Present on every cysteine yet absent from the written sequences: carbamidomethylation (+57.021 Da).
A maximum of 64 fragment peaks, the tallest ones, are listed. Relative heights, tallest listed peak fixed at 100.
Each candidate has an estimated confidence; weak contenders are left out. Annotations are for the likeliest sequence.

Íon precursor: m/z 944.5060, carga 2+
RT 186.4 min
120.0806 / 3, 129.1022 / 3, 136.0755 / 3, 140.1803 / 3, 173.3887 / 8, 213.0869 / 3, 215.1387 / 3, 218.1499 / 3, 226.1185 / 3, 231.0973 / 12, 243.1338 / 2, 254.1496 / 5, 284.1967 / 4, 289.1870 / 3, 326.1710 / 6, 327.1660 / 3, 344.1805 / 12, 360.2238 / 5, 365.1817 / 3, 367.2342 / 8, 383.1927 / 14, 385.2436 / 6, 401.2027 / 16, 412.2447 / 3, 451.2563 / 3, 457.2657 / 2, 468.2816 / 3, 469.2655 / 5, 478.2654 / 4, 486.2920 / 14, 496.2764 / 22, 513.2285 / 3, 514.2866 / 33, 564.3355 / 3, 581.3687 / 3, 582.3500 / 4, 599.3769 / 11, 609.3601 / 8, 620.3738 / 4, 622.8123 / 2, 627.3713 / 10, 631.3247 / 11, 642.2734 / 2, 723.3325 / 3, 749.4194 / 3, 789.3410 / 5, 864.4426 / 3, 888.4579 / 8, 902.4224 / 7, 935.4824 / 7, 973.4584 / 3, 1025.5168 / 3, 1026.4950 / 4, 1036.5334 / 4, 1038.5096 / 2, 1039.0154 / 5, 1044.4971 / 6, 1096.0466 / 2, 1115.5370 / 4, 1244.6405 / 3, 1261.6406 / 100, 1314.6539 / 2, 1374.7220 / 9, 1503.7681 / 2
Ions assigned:
y2 +AK: 218.1499
y3 +A: 289.1870
y4 +A: 360.2238
y6 +FI: 620.3738
y7 +E: 749.4194
y8 +D: 864.4426
y9 +A: 935.4824
y10 +T: 1036.5334
y12 +PQ: 1261.6406
y12^2+: 631.3247
y13 +I: 1374.7220
y14 +E: 1503.7681
b3 +LGI: 284.1967
b4 +T: 385.2436
b5 +E: 514.2866
b6 +I: 627.3713
y1-H2O: 129.1022
y12-NH3^2+: 622.8123
b4-H2O: 367.2342
b5-H2O: 496.2764
b6-H2O: 609.3601
a5: 486.2920
a6: 599.3769
internal TE-H2O: 213.0869
internal IT: 215.1387
internal PQ: 226.1185
internal TE: 231.0973
internal EI: 243.1338
internal ITE-H2O: 326.1710
internal PQT: 327.1660
internal ITE: 344.1805
internal GITE: 401.2027
internal ITEI: 457.2657
internal PQTAD: 513.2285
internal PQTADE: 642.2734
Imm-F: 120.0806
Leading candidate: LGITEIPQTADEFIAAAK
Est. probability: 99%
Runners-up: none in contention
Monoisotopic mass: 1886.9989 Da | Cleavages seen: 12 of 17 | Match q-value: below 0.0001 | Measured neutral mass: 1886.997 Da | Residues whose order the peaks leave open: L1-I3, P7-Q8, F13-I14, A17-K18

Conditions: Conditions of this sample: organism: human gut microbiota; material: fecal microbes (stool). The protease here was trypsin. Fragmentation: HCD; instrument: Orbitrap Fusion.